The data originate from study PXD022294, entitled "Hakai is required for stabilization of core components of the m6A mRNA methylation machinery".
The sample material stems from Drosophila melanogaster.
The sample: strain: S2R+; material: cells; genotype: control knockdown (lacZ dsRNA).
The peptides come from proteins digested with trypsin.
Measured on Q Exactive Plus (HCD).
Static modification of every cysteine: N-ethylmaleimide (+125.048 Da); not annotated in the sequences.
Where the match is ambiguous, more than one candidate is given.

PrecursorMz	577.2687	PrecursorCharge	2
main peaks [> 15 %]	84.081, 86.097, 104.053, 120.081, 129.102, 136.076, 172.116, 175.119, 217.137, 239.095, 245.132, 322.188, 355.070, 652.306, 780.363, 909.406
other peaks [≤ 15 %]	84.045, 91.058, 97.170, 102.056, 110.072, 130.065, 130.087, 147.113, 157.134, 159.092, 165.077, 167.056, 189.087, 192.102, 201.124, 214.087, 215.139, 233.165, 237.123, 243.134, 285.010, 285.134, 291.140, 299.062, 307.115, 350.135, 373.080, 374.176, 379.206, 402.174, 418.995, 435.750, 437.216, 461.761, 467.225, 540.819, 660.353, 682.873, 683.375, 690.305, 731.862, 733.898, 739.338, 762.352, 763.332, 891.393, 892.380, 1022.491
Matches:
1. MIEQNTDFR 99%
Modified residues: none; Chemical formula: C48H76N14O17S; Precursor mass error: -0.4 ppm; Share of listed intensity explained: 51%; Source protein: Golgi complex-localized glycoprotein 1, isoform B (Glg1, M9PIG4); Taxon: Drosophila melanogaster; Precursor neutral mass: 1152.523 Da
Fragment annotation: imm E-H2O at 84.045, imm L/I at 86.097, imm E at 102.056, imm M at 104.053, imm F at 120.081, y1 at 175.119, int IE-CO at 215.139, a2 at 217.137, int IE at 243.134, b2 at 245.132, y2 at 322.188, b3 at 374.176, y3 at 437.216, y5 at 652.306, y6-H2O at 762.352, y6-NH3 at 763.332, y6 at 780.363, y7-H2O at 891.393, y7-NH3 at 892.380, y7 at 909.406, y8 at 1022.491